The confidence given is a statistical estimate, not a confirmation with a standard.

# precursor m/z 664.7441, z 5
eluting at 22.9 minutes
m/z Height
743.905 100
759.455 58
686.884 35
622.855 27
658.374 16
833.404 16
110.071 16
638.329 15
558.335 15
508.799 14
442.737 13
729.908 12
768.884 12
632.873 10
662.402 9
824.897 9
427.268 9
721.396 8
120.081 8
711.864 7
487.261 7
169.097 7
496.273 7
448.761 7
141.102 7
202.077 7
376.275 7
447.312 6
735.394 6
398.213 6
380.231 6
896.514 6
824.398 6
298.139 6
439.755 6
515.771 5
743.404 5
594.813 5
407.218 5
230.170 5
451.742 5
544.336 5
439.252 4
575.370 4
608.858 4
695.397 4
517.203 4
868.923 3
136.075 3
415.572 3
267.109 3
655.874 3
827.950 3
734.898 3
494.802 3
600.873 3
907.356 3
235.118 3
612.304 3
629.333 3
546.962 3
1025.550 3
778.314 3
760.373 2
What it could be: {"[TMT6plex]-K[TMT6plex]HEYVEAGNPAENFSYEHPSQAK[TMT6plex]": "confident"}
Elemental formula: C140[13C]12H226N35[15N]3O45; Precursor error: -1.1 ppm; Bonds covered: 20 of 22; Order not fixed by the main ion series: K1-E3
Matched peaks: 376.275 -> y1; 447.312 -> y2; 575.370 -> y3; 662.402 -> y4; 759.455 -> y5; 380.231 -> y5(2+); 896.514 -> y6; 448.761 -> y6(2+); 1025.550 -> y7; 594.813 -> y8(2+); 638.329 -> y9(2+); 711.864 -> y10(2+); 768.884 -> y11(2+); 833.404 -> y12(2+); 868.923 -> y13(2+); 427.268 -> b3(2+); 508.799 -> b4(2+); 558.335 -> b5(2+); 622.855 -> b6(2+); 415.572 -> b6(3+); 658.374 -> b7(2+); 439.252 -> b7(3+); 686.884 -> b8(2+); 743.905 -> b9(2+); 496.273 -> b9(3+); 827.950 -> b11(2+); 439.755 -> y6-H2O(2+); 760.373 -> y11-NH3(2+); 824.398 -> y12-H2O(2+); 824.897 -> y12-NH3(2+); 734.898 -> b9-H2O(2+); 735.394 -> b9-NH3(2+); 141.102 -> int PA-CO; 169.097 -> int PA; 235.118 -> int HP; 267.109 -> int HE; 298.139 -> int PAE; 517.203 -> int SYEH; 110.071 -> imm H; 120.081 -> imm F; 136.075 -> imm Y; 230.170 -> whole tag

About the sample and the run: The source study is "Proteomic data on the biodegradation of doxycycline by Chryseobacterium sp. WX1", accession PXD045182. This sample is of Chryseobacterium sp. P567 origin. Conditions of this sample: strain: WX1; material: cells; time: 24 h; medium: doxycycline degradation medium. The digest was prepared with trypsin. The spectra come from Orbitrap Exploris 480, and fragmentation was by HCD.